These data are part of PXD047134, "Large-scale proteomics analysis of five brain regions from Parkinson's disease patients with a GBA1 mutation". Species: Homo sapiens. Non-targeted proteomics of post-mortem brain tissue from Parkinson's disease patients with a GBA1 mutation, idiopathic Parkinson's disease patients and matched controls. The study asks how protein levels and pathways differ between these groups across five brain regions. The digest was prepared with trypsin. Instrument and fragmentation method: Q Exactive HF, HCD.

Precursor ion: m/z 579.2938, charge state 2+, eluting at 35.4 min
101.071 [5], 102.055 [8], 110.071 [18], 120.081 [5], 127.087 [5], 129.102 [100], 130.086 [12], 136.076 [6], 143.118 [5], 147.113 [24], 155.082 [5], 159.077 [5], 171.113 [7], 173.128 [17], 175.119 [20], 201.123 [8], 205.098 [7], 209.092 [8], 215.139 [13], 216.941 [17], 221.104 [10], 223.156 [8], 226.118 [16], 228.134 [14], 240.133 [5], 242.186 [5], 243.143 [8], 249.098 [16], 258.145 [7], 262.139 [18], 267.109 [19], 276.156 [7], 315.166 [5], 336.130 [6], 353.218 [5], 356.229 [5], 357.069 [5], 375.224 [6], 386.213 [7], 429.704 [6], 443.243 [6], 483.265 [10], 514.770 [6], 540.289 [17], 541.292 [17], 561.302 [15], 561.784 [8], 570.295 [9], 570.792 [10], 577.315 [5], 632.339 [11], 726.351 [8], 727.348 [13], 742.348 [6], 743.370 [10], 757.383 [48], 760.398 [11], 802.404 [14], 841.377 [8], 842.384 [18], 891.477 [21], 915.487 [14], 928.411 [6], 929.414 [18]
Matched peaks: y1 = 147.113, y2 = 276.156, y5 = 577.315, y8 = 891.477, y9 2+ = 514.770, b2 = 267.109, y1-H2O = 129.102, y1-NH3 = 130.086, y2-H2O = 258.145, b2-H2O = 249.098, b3-H2O = 336.130, a1 = 102.055, parent-H2O 2+ = 570.295, immonium H = 110.071, parent-H2O 2+ iso1 = 570.792
Possible sequences:
- EHSNLSTLEK 0.99
Bonds covered: 5 of 9
Order not shown by the fragments: S3-L5, S6-L8
Apparently also in the isolation window: GGLSDGEGPPGGR/2 at m/z 578.27, with y1 = 175.119, b3 = 228.134, b4 = 315.166, y4 = 386.213, y5 = 483.265, y6 = 540.289, y8 = 726.351, y9 = 841.377, y10 = 928.411